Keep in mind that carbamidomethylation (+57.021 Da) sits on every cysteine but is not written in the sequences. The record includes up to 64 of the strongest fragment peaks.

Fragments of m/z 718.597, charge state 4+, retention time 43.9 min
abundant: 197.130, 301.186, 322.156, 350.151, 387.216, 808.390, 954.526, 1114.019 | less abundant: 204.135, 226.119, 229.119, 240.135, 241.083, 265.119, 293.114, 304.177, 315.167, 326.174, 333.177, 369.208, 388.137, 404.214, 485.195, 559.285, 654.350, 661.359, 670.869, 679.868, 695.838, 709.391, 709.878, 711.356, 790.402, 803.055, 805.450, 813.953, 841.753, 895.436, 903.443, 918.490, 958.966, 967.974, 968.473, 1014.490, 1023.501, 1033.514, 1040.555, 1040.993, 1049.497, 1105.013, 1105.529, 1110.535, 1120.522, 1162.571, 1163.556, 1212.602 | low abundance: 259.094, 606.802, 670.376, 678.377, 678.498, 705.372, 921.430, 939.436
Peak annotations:
  197.130 VP internal
  204.135 y2
  229.119 VE internal
  241.083 EE-H2O internal
  259.094 EE internal
  265.119 EY-CO internal
  293.114 EY internal
  315.167 y3-H2O
  322.156 a2
  326.174 PVE internal
  333.177 y3
  350.151 b2
  388.137 EEE internal
  404.214 y4
  661.359 y6
  709.878 y12++
  790.402 y7
  808.390 y20+++
  903.443 y15++
  918.490 y8
  958.966 y16-H2O++
  967.974 y16++
  968.473 y16++ M+1
  1033.514 y9
  1040.993 y17-NH3++
  1049.497 y17++
  1105.013 y18-H2O++
  1114.019 y18++
  1162.571 y10
  1163.556 y19++
Interpretation: YWVPVEYEEEEKKEDKEEKAEGK (prob. 99%)
Bond coverage: 16 of 22 | From protein: Protein flightless-1 homolog (FLII, Q13045) | Location: 940-962 | Taxon: Homo sapiens | Observed mass: 2870.359 Da

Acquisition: Sample species: Homo sapiens. Recorded for this sample: material: cultured colon cancer cells; method: Q Exactive LC-MS/MS. Enzyme: trypsin. The fragmentation method was HCD.